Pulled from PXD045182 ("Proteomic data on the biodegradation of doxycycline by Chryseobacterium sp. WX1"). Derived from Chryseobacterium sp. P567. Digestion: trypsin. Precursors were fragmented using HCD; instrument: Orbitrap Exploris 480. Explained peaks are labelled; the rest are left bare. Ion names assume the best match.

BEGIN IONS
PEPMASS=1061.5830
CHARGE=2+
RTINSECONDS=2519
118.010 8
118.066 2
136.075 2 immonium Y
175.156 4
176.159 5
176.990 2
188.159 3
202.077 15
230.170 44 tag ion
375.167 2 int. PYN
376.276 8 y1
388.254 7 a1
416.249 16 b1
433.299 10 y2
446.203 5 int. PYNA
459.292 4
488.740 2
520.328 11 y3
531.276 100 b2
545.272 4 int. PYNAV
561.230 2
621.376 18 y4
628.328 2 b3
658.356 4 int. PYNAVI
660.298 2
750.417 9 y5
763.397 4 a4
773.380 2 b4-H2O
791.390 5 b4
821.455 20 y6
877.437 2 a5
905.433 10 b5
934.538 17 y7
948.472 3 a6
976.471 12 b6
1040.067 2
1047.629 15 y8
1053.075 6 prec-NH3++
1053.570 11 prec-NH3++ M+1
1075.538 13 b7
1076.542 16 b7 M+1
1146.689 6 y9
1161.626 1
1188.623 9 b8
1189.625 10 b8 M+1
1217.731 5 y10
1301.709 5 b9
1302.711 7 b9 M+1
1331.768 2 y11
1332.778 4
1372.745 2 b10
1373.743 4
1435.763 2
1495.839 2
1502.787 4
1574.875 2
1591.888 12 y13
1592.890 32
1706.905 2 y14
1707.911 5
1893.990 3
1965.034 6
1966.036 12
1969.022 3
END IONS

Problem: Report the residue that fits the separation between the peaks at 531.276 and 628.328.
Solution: The spacing of 97.052 matches proline (P), whose residue mass is 97.053.

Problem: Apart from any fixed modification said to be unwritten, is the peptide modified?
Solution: Yes. Modification list: a TMT 6/10/11-plex tag on the N-terminus and a TMT 6/10/11-plex tag on K15.

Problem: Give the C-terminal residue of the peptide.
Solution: Lysine, i.e. K.

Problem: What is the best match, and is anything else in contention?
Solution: (tmt)-WDPYNAVIIAETSGK(tmt)
Match confidence: 0.99

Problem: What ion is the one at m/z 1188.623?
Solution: It is b8 at m/z 1188.623: the first 8 residues (WDPYNAVI), charge 1+.

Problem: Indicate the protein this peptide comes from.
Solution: DNA-directed RNA polymerase subunit beta' (rpoC, A0A1Z3W9B4, Chryseobacterium indologenes), residues 1033 to 1047.